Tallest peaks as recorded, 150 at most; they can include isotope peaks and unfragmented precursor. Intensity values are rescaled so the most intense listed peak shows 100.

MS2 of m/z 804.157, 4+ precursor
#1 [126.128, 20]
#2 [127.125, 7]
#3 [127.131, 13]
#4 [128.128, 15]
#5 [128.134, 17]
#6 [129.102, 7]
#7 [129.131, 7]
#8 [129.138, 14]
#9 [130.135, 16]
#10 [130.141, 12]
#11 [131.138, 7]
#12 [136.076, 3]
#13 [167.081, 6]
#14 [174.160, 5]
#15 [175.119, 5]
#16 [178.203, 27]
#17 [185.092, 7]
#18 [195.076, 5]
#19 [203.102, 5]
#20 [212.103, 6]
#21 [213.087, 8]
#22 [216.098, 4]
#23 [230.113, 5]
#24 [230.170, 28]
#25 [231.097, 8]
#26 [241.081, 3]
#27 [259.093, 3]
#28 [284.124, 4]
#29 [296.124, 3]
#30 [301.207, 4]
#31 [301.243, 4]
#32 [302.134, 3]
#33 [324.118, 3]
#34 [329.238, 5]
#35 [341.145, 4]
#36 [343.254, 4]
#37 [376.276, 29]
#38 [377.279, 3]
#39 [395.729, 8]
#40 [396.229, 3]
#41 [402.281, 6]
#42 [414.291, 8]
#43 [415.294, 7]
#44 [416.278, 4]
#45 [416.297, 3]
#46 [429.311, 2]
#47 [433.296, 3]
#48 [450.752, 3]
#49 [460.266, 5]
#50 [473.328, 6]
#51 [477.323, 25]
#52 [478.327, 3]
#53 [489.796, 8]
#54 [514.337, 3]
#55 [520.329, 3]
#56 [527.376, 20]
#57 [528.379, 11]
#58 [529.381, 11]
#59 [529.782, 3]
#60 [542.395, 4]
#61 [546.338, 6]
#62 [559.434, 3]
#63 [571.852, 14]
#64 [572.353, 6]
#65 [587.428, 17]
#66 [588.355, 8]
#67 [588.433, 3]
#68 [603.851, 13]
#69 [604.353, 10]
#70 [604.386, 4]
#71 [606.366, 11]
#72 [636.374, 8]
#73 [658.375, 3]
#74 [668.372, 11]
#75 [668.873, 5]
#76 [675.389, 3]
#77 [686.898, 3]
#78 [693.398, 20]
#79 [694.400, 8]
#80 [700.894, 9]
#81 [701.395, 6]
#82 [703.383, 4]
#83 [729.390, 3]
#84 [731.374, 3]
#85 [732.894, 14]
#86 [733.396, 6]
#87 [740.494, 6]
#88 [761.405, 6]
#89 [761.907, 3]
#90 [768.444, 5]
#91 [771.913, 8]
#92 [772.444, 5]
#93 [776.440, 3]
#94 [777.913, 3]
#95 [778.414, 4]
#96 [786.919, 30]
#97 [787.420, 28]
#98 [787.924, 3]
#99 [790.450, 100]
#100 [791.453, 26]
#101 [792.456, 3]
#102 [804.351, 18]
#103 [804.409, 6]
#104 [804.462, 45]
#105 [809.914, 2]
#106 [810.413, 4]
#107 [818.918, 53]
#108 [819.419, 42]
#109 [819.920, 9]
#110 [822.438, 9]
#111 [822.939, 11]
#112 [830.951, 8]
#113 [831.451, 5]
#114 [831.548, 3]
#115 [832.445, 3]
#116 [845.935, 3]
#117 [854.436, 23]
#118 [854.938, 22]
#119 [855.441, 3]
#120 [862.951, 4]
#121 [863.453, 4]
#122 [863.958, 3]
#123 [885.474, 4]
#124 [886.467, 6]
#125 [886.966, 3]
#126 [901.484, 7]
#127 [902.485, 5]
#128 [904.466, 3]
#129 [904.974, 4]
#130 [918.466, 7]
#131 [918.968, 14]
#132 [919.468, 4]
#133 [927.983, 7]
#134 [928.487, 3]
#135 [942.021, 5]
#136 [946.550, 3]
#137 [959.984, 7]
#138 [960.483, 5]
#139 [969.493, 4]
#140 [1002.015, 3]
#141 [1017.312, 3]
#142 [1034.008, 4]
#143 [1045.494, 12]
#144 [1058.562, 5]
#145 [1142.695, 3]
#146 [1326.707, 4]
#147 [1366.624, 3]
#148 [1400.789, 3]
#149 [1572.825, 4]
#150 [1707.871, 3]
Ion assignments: 376.276 y_1 +K(tmt) | 477.323 y_2 +T | 606.366 y_3 +E | 693.398 y_4 +S | 790.450 y_5 +P | 395.729 y_5++ | 587.428 b_1 +(tmt)-K(tmt) | 831.548 b_3 +PF | 416.278 b_3++ | 489.796 b_4++ +M(ox) | 546.338 b_5++ +L | 603.851 b_6++ +D | 668.372 b_7++ +E | 732.894 b_8++ +E | 761.405 b_9++ +G | 818.918 b_10++ +D | 1707.871 b_11 +A | 854.436 b_11++ | 918.466 b_12++ +Q | 588.355 y_3-H2O | 675.389 y_4-H2O | 772.444 y_5-H2O | 901.484 y_6-NH3 | 450.752 y_6-H2O++ | 1142.695 b_6-CH4SO | 1400.789 b_8-CH4SO | 1572.825 b_10-CH4SO | 809.914 b_10-H2O++ | 959.984 b_13-H2O++ | 559.434 a_1 | 167.081 internal-PS-H2O | 185.092 internal-PS | 203.102 internal-TE-CO | 212.103 internal-QT-H2O | 213.087 internal-TE-H2O | 230.113 internal-QT | 231.097 internal-TE | 241.081 internal-EE-H2O | 259.093 internal-EE | 230.170 intact tag | 126.128 reporter ion | 127.125 reporter ion | 127.131 reporter ion | 128.128 reporter ion | 128.134 reporter ion | 129.131 reporter ion | 129.138 reporter ion | 130.135 reporter ion | 130.141 reporter ion | 131.138 reporter ion | 377.279 y_1 isotope | 396.229 y_5++ isotope | 478.327 y_2 isotope | 588.433 b_1 isotope | 604.353 b_6++ isotope | 668.873 b_7++ isotope | 694.400 y_4 isotope | 733.396 b_8++ isotope | 761.907 b_9++ isotope | 791.453 y_5 isotope | 792.456 y_5 2nd isotope | 810.413 b_10-H2O++ isotope | 819.419 b_10++ isotope | 819.920 b_10++ 2nd isotope | 854.938 b_11++ isotope | 855.441 b_11++ 2nd isotope | 902.485 y_6-NH3 isotope | 918.968 b_12++ isotope | 919.468 b_12++ 2nd isotope | 960.483 b_13-H2O++ isotope
Peptide matches:
#1 (tmt)-K(tmt)PFM(ox)LDEEGDAQTEETQPSETK(tmt) (prob. 0.99)
Formula: C129[13C]12H224N29[15N]3O50S
Theoretical neutral mass: 3212.6003 Da
Intensity explained: 60%
Cleavages seen: 16 of 21
Measured neutral mass: 3212.599 Da
Order taken from the database: P2-F3, T13-Q17

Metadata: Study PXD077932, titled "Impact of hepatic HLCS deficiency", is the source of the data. Organism: Mus musculus. Sample conditions: run type: fraction series; material: liver; genotype: Hlcs floxed; time: 24 h fasted; tmt mix: eGFP-injected control and iCre-injected Hlcs liver knockout; fraction: 3. The proteins were cleaved with trypsin. Instrument: Orbitrap Fusion Lumos; fragmentation: HCD.